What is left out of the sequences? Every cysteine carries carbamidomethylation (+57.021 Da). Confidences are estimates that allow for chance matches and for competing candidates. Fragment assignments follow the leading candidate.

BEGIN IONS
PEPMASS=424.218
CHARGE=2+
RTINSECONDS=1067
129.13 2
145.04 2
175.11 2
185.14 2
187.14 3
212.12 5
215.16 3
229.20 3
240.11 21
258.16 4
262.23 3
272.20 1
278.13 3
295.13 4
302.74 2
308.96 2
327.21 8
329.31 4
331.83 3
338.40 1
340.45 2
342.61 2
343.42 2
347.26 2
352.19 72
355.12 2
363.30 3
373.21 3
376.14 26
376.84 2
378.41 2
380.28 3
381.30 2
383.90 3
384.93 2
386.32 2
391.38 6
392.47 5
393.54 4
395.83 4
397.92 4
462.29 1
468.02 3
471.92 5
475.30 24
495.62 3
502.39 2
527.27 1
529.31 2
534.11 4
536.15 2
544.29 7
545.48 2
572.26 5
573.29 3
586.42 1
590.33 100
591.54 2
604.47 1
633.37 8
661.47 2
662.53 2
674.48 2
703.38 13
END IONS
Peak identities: 145.04 b2; 240.11 b3-H2O; 258.16 b3; 262.23 y2; 352.19 y6^2; 373.21 b4; 376.14 y3; 475.30 y4; 572.26 y5-H2O; 590.33 y5; 703.38 y6
Peptide call: GSIS(fo)VNSR
Est. probability: 90%
Formula: C33H58N12O14
Calculated monoisotopic mass: 846.4195 Da
Explained intensity: 64%
Bond coverage: 5 of 7
Measured neutral mass: 846.421 Da
Residues the ladder does not order: G1-S2, S7-R8

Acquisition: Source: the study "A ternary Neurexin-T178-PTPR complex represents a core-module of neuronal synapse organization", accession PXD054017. Species listed for the study: Mus musculus and Rattus norvegicus. Conditions of this sample: material: brain membrane fraction; treatment: affinity purification with anti-NRX1-3; method: Orbitrap Elite, CID top10. Peptides were produced with trypsin as the protease. Ion dissociation was performed by CID. Low-resolution MS/MS; allow 0.5 m/z on fragment masses.